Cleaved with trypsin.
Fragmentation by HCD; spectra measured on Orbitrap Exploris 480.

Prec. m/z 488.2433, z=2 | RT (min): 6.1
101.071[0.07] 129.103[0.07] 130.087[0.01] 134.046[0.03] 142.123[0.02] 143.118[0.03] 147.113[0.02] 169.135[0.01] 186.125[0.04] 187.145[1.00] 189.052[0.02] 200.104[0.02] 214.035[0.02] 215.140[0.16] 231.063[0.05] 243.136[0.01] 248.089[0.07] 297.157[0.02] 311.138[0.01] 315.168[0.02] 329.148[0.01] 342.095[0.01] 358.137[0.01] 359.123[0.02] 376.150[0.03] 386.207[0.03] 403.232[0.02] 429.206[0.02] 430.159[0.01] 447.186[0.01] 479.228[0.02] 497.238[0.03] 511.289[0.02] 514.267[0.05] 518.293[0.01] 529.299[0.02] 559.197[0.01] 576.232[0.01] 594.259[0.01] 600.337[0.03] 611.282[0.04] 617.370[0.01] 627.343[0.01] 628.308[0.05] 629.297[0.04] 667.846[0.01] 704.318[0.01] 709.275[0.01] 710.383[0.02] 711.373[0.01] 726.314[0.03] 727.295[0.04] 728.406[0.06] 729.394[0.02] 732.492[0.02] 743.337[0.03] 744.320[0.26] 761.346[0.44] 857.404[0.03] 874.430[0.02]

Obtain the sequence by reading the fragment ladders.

Precursor neutral mass is 974.472 Da (m/z 488.2433, charge state 2+).

For the y series, read from the C-terminus and start from water plus a proton (19.018):
y1 134.046: +115.028 = D
y2 248.089: +114.043 = N
y3 376.150: +128.061 = Q
y4 447.186: +71.036 = A
y5 576.232: +129.046 = E
y6 704.318: +128.086 = K
y7 761.346: +57.028 = G
y8 874.430: +113.084 = L/I
Subtract the last y ion from the whole peptide (MH+): 101.05 = T

b ions: N-terminus first, starting mass one proton (1.007):
b2 215.140: +214.133 = maybe L/I + T; order not shown
b(n) 529.299: +314.159 = maybe K + W; order not shown
b(n) 600.337: +71.038 = A
b(n) 728.406: +128.069 = Q
MH+ - H2O - last b ion: 229.06 = maybe D + N; order not shown

The match is TLGKEAQND (calculated mass 974.467 Da). Caveat: nothing in these steps tells L from I.

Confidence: 0.99
Ion assignments:
imm Q: 101.071
y1: 134.046
GK internal: 186.125
a2: 187.145
AQ internal: 200.104
b2: 215.140
y2-NH3: 231.063
y2: 248.089
GKE-H2O internal: 297.157
EAQ-H2O internal: 311.138
GKE internal: 315.168
EAQ internal: 329.148
y3-H2O: 358.137
y3-NH3: 359.123
y3: 376.150
GKEA internal: 386.207
y8-NH3(2+): 429.206
y4-NH3: 430.159
y4: 447.186
b5-H2O: 511.289
b5: 529.299
y5-NH3: 559.197
y5: 576.232
b6: 600.337
y6: 704.318
b7-H2O: 710.383
b7-NH3: 711.373
b7: 728.406
y7-H2O: 743.337
y7-NH3: 744.320
y7: 761.346
y8-NH3: 857.404
y8: 874.430